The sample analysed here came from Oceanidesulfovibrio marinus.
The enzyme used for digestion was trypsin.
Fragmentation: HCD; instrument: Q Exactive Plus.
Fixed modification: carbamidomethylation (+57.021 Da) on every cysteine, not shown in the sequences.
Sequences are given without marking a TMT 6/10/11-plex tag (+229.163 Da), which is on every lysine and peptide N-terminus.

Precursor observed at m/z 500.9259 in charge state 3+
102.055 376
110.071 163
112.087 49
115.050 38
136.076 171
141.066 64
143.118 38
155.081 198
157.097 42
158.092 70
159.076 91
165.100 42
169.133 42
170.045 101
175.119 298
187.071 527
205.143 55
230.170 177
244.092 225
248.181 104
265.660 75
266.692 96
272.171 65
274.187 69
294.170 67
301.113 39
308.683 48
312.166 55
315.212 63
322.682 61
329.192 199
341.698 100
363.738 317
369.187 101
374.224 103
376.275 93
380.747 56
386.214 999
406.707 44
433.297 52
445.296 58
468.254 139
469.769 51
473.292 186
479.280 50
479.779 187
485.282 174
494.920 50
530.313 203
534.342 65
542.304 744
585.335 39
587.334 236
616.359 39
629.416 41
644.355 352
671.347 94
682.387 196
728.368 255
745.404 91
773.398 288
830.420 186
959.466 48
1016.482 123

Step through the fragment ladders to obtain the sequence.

A precursor at m/z 500.9259 with charge 3+ means a neutral mass of 1499.756 Da.

Reading from the C-terminal end, the y series starts at water plus a proton (19.018):
y1 175.119: +156.101 = R
y3 329.192: +154.073 = possibly G + P
y4 386.214: +57.022 = G
y5 485.282: +99.068 = V
y6 542.304: +57.022 = G
y7 671.347: +129.043 = E
y8 728.368: +57.021 = G
What is left from the last y ion to MH+: 772.40 = a gap, not read here

b ladder from the N-terminus, baseline proton = 1.007:
b2 374.224: +373.217 = possibly G + S, after taking off the terminal +229.16
b3 473.292: +99.068 = V
b4 530.313: +57.021 = G
b5 587.334: +57.021 = G
b6 644.355: +57.021 = G
b7 773.398: +129.043 = E
b8 830.420: +57.022 = G
b9 959.466: +129.046 = E
b10 1016.482: +57.016 = G

Reading, N- to C-terminus: [373.217 Da]VGGGEGEGVG[154.073 Da]R (unresolved stretches are given as masses).

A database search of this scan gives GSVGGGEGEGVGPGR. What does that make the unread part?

The gap of 373.217 is [TMT6plex]-GS, calculated 373.216.
The gap of 154.073 is PG, calculated 154.074.
Total: 1499.753 Da calculated, 1499.756 Da from the precursor.

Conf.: almost certain
Fragment matches: 102.055 -> imm. E, 112.087 -> imm. R-NH3, 115.050 -> internal-GG, 155.081 -> internal-GP, 157.097 -> internal-VG, 158.092 -> y_1-NH3, 159.076 -> internal-GE-CO, 165.100 -> y_3²⁺, 175.119 -> y_1, 187.071 -> internal-GE, 230.170 -> cleaved tag, 244.092 -> internal-GGE, 301.113 -> internal-GGGE, 312.166 -> y_3-NH3, 329.192 -> y_3, 369.187 -> y_4-NH3, 374.224 -> b_2, 386.214 -> y_4, 445.296 -> a_3, 468.254 -> y_5-NH3, 473.292 -> b_3, 485.282 -> y_5, 494.920 -> precursor-H2O³⁺, 530.313 -> b_4, 542.304 -> y_6, 587.334 -> b_5, 616.359 -> a_6, 644.355 -> b_6, 671.347 -> y_7, 728.368 -> y_8, 745.404 -> a_7, 773.398 -> b_7, 830.420 -> b_8, 959.466 -> b_9, 1016.482 -> b_10